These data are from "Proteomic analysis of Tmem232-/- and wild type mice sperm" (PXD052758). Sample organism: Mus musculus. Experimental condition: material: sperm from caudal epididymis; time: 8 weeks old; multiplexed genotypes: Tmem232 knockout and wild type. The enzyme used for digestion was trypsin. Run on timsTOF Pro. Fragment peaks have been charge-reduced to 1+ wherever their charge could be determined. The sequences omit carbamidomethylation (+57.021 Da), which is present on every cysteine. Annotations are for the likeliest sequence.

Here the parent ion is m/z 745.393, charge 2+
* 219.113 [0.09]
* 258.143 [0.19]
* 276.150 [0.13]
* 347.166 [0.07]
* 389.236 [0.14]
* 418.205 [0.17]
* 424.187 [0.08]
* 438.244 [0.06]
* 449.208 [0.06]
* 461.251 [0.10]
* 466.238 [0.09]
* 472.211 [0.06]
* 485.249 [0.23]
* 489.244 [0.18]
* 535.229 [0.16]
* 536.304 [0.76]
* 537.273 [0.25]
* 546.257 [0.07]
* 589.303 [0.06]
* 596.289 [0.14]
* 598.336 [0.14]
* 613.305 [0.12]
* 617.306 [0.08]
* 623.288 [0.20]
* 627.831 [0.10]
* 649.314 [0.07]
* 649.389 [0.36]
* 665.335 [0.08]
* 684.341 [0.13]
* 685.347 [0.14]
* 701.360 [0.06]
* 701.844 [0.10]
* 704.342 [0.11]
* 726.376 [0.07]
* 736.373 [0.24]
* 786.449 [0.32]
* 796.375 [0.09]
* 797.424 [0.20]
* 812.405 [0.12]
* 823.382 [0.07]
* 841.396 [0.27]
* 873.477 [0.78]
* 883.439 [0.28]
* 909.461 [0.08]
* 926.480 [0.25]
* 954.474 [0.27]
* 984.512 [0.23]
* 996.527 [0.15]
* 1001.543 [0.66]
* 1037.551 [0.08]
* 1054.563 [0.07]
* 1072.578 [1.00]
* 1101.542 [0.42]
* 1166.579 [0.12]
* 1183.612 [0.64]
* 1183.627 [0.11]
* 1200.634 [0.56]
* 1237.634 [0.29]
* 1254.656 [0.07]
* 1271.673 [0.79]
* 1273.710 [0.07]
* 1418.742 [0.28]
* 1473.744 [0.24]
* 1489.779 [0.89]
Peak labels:
| m/z | ion |
|---|---|
| 219.113 | b2 |
| 258.143 | y2-H2O |
| 276.150 | y2 |
| 389.236 | y3 |
| 418.205 | b4 |
| 461.251 | a5 |
| 466.238 | QSHI internal |
| 472.211 | b5-NH3 |
| 485.249 | SHIF internal |
| 489.244 | b5 |
| 536.304 | y4 |
| 617.306 | b6 |
| 627.831 | y11-NH3++ |
| 649.389 | y5 |
| 701.360 | y12-NH3++ |
| 704.342 | b7 |
| 786.449 | y6 |
| 823.382 | b8-H2O |
| 841.396 | b8 |
| 873.477 | y7 |
| 926.480 | a9 |
| 954.474 | b9 |
| 984.512 | y8-NH3 |
| 1001.543 | y8 |
| 1054.563 | y9-H2O |
| 1072.578 | y9 |
| 1101.542 | b10 |
| 1183.612 | y10-NH3 |
| 1200.634 | y10 |
| 1254.656 | y11-NH3 |
| 1271.673 | y11 |
| 1418.742 | y12 |
| 1489.779 | p |
ID: AFAQAQSHIFIEK
Confidence: very strong
Mods: none
Share of listed intensity explained: 72%
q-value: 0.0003